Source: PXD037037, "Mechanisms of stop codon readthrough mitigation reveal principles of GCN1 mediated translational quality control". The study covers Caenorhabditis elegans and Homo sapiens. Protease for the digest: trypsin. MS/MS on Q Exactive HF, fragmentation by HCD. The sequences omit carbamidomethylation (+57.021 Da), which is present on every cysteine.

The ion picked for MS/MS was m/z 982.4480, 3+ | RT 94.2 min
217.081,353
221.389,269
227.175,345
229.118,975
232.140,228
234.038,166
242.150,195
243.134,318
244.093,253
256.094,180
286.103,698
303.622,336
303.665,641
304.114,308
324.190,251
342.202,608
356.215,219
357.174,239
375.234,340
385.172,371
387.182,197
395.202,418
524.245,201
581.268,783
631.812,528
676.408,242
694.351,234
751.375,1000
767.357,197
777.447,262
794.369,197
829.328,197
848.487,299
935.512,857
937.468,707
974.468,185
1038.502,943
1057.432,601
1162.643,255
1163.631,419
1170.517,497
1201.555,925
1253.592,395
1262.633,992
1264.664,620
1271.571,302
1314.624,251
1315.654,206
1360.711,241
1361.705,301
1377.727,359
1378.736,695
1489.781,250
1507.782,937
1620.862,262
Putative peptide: DIACGSSHSAALTSSGELYTWGLGEYGR
ID confidence: almost certain
PTMs: only the fixed ones; Theoretical neutral mass: 2944.3298 Da; Precursor mass error: -2.6 ppm; Bond coverage: 15 of 27; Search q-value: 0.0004; From protein: E3 ubiquitin-protein ligase HERC2 (HERC2, O95714); Organism: Homo sapiens; Observed mass: 2944.322 Da
Matched peaks: b2 at 229.118 | y2 at 232.140 | internal GLGE at 357.174 | y3 at 395.202 | y4 at 524.245 | y5 at 581.268 | y6 at 694.351 | y7 at 751.375 | y14(2+) at 794.369 | y8 at 937.468 | y9 at 1038.502 | b11 at 1057.432 | b12 at 1170.517 | y10 at 1201.555 | b13 at 1271.571 | y11 at 1314.624
Probable second peptide in the scan: EVLLENTNLSATTSLSLR (2+, m/z 981.03): b3 at 342.202 | y3 at 375.234 | y7 at 777.447 | y8 at 848.487 | y9 at 935.512 | y11 at 1162.643 | y13 at 1377.727